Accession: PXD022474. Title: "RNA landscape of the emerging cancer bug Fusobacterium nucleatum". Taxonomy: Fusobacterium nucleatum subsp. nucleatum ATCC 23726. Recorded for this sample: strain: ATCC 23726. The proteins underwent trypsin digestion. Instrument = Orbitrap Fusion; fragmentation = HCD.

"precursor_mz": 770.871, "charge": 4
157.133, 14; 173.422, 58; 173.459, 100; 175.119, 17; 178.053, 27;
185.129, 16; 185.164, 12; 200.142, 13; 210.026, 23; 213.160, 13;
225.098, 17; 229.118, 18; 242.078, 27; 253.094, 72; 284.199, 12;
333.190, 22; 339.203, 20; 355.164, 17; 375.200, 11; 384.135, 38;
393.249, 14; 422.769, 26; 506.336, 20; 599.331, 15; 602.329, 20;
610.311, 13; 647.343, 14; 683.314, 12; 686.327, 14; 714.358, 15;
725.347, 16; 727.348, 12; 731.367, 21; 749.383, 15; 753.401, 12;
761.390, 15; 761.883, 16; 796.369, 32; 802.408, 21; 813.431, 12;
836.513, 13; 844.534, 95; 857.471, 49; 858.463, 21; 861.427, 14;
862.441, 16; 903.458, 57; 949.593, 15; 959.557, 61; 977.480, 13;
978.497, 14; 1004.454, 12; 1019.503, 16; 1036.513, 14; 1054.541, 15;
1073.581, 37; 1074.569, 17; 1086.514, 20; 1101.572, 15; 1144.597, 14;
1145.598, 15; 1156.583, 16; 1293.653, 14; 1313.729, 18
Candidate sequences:
- DHMILDALTDAYHNIHM(ox)GITAENIAER [0.99]
Modified residues: oxidation on M17 | Intensity explained: 26% | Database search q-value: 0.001 | Protein's organism: Fusobacterium nucleatum | Measured neutral mass: 3079.455 Da | Stretches of unproven order: D1-H2, D6-A7, T9-Y12, H13-M17, G18-I19, N23-I24, A25-E26
Annotation:
157.133, 14 ?; 173.422, 58 ?; 173.459, 100 ?; 175.119, 17 y1; 178.053, 27 ?;
185.129, 16 ?; 185.164, 12 ?; 200.142, 13 ?; 210.026, 23 ?; 213.160, 13 ?;
225.098, 17 a2; 229.118, 18 ?; 242.078, 27 ?; 253.094, 72 b2; 284.199, 12 ?;
333.190, 22 ?; 339.203, 20 ?; 355.164, 17 ?; 375.200, 11 y3; 384.135, 38 b3;
393.249, 14 ?; 422.769, 26 ?; 506.336, 20 ?; 599.331, 15 ?; 602.329, 20 y5;
610.311, 13 b5; 647.343, 14 ?; 683.314, 12 ?; 686.327, 14 ?; 714.358, 15 ?;
725.347, 16 ?; 727.348, 12 ?; 731.367, 21 y6; 749.383, 15 ?; 753.401, 12 ?;
761.390, 15 ?; 761.883, 16 ?; 796.369, 32 b7; 802.408, 21 y7; 813.431, 12 ?;
836.513, 13 ?; 844.534, 95 ?; 857.471, 49 ?; 858.463, 21 ?; 861.427, 14 y15(2+);
862.441, 16 ?; 903.458, 57 y8; 949.593, 15 ?; 959.557, 61 ?; 977.480, 13 ?;
978.497, 14 ?; 1004.454, 12 b17(2+); 1019.503, 16 ?; 1036.513, 14 ?; 1054.541, 15 ?;
1073.581, 37 ?; 1074.569, 17 ?; 1086.514, 20 y19(2+); 1101.572, 15 ?; 1144.597, 14 ?;
1145.598, 15 ?; 1156.583, 16 ?; 1293.653, 14 y12-64; 1313.729, 18 ?